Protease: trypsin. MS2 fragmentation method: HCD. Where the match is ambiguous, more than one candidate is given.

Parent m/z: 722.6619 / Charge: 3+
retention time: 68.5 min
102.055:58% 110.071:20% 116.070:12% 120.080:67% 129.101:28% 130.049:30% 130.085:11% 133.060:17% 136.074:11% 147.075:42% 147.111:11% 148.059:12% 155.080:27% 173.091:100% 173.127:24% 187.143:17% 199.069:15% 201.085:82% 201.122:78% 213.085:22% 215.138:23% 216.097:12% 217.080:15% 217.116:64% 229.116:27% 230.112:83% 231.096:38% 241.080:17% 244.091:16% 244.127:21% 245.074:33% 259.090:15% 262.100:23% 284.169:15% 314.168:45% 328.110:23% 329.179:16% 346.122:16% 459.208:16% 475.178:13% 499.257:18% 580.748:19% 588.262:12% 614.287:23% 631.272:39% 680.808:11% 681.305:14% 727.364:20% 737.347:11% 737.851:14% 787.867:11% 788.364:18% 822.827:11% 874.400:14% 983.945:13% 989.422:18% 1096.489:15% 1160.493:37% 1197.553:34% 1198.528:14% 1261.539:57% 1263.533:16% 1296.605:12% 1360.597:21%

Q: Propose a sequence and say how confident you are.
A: AEFDETLVTGNDM[Oxidation]IDSQHK
Estimated confidence: almost certain
Close rivals: none

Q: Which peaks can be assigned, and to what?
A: 173.091 a2+ | 201.085 b2+ | 120.080 imm. F | 102.055 imm. E | 1261.539 y11+ | 631.272 y11++ | 1160.493 y10+ | 129.101 y1-H2O+ | 328.110 internal DET-H2O | 614.287 y5+ | 1360.597 y12+ | 110.071 imm. H | 727.364 y6+ | 580.748 y10++ | 989.422 y8+ | 788.364 y14++ iso1 | 499.257 y4+ | 346.122 internal DET | 459.208 internal DETL | 284.169 y2+ | 1096.489 y10-CH4SO+ | 681.305 y12++ iso1 | 737.851 y13++ iso1 | 874.400 y7+ | 1296.605 y12-CH4SO+ | 130.085 y1-NH3+ | 787.867 y14++ | 147.111 y1+ | 737.347 y13++ | 680.808 y12++